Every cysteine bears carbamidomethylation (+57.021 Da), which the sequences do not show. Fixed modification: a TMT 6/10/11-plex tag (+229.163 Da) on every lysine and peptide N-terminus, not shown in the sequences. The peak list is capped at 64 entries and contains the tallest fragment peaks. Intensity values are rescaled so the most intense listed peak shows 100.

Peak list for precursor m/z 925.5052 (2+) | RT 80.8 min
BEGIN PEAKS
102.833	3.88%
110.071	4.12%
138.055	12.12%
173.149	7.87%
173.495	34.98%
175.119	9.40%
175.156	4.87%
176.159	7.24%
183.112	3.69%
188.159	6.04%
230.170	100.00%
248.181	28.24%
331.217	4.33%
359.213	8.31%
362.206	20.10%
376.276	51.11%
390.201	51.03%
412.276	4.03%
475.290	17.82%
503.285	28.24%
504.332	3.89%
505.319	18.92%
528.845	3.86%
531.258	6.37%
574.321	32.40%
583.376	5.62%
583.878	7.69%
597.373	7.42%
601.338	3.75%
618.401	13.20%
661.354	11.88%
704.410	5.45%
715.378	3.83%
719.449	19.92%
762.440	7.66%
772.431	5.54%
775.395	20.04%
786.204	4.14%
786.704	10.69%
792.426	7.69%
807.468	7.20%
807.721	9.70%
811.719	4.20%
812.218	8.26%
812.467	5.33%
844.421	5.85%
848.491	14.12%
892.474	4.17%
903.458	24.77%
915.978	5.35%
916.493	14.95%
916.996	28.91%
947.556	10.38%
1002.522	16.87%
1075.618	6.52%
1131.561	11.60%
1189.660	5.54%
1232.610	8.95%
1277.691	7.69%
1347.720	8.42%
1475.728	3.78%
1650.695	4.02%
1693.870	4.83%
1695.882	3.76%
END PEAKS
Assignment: CIASNQVETLEK (99%)
Error: -3.4 ppm
Explained intensity: 64%
Backbone bonds with an ion: 11 of 11
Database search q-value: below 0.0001
Neutral mass: 1848.996 Da
Order taken from the database: none
Explained peaks:
| m/z | ion |
|---|---|
| 376.276 | y1 +K |
| 505.319 | y2 +E |
| 618.401 | y3 +L |
| 719.449 | y4 +T |
| 848.491 | y5 +E |
| 947.556 | y6 +V |
| 1075.618 | y7 +Q |
| 1189.660 | y8 +N |
| 1347.720 | y10 +AS |
| 390.201 | b1 +C |
| 503.285 | b2 +I |
| 574.321 | b3 +A |
| 661.354 | b4 +S |
| 775.395 | b5 +N |
| 903.458 | b6 +Q |
| 1002.522 | b7 +V |
| 1131.561 | b8 +E |
| 1232.610 | b9 +T |
| 362.206 | a1 |
| 475.290 | a2 |
| 916.493 | precursor-H2O++ |
| 916.996 | precursor-NH3++ |
| 230.170 | cleaved tag |

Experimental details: organism=Sus scrofa domesticus. Sample conditions: strain: Large White; material: myocardial tissue. The peptides come from proteins digested with trypsin. Instrument: Orbitrap Fusion (fragmentation by HCD).